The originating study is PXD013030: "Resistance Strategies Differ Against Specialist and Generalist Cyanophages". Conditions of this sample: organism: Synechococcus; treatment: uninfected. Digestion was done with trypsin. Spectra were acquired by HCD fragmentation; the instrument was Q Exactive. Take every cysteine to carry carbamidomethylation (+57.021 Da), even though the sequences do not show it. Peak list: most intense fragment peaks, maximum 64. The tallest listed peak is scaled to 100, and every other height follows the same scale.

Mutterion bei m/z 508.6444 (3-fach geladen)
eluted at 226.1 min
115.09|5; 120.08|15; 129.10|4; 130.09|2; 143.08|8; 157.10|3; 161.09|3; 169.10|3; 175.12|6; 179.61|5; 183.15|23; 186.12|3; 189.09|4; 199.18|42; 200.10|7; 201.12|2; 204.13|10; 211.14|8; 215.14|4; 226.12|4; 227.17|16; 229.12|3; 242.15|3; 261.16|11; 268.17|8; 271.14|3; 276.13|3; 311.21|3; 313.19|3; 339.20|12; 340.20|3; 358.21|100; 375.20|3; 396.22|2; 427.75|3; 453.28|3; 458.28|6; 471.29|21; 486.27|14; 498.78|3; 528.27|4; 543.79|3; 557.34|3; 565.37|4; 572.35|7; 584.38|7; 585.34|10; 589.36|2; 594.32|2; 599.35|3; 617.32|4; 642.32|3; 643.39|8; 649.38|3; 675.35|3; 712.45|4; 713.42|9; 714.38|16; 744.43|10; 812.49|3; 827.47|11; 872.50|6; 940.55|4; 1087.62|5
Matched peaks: no ion series assigned
First choice: no reliable match